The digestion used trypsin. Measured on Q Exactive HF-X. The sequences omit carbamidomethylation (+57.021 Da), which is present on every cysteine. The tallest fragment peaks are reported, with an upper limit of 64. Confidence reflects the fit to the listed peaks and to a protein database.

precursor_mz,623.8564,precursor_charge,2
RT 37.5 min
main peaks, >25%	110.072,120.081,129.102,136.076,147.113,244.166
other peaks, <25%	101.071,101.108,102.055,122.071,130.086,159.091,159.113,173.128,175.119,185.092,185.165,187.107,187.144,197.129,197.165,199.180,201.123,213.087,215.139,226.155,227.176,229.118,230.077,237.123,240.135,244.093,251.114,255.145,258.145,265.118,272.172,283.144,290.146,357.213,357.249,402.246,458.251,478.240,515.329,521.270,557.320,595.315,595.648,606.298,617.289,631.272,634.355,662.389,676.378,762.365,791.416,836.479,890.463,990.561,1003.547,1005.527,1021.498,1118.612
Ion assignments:
y(1) 147.113
y(2) 244.166
y(3) 357.249
y(6) 662.389
y(9) 1005.527
y(10) 1118.612
b(3) 357.213
b(8) 890.463
b(9) 1003.547
y(1)-H2O 129.102
y(1)-NH3 130.086
y(2)-H2O 226.155
a(1) 101.108
immonium E 102.055
immonium F 120.081
Proposed peptides: {"KLDVEASFLPK": "99%"}
Precursor mass error: +1.1 ppm; Backbone bonds with an ion: 7 of 10; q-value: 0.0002; Stretches of unproven order: V4-E5, A6-F8